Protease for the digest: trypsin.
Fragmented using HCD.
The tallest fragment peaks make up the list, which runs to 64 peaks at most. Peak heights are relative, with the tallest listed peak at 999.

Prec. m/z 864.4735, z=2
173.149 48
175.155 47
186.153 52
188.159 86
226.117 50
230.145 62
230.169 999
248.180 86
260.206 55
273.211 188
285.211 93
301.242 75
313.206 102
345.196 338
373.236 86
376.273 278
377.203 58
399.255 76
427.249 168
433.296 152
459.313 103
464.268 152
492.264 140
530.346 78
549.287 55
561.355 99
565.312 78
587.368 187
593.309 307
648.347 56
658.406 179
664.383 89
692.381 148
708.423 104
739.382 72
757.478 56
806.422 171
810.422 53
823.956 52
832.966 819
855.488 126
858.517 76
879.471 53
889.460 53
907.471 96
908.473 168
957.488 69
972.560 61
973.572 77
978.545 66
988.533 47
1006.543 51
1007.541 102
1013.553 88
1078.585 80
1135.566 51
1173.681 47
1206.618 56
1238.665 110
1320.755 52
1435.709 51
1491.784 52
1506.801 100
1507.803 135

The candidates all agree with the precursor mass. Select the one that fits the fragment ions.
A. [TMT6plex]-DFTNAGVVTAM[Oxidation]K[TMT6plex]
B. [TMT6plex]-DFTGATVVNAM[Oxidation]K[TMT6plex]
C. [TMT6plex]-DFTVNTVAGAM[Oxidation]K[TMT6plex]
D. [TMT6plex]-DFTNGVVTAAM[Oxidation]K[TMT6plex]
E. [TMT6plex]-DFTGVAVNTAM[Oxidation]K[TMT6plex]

C, namely [TMT6plex]-DFTVNTVAGAM[Oxidation]K[TMT6plex].

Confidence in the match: near certain
Assignments:
mz,ion
230.169,intact tag
345.196,b1
376.273,y1
459.313,y2-CH4SO
464.268,a2
492.264,b2
530.346,y3-CH4SO
565.312,a3
587.368,y4-CH4SO
593.309,b3
658.406,y5-CH4SO
664.383,a4
692.381,b4
757.478,y6-CH4SO
806.422,b5
858.517,y7-CH4SO
879.471,a6
889.460,b6-H2O
907.471,b6
972.560,y8-CH4SO
978.545,a7
988.533,b7-H2O
1006.543,b7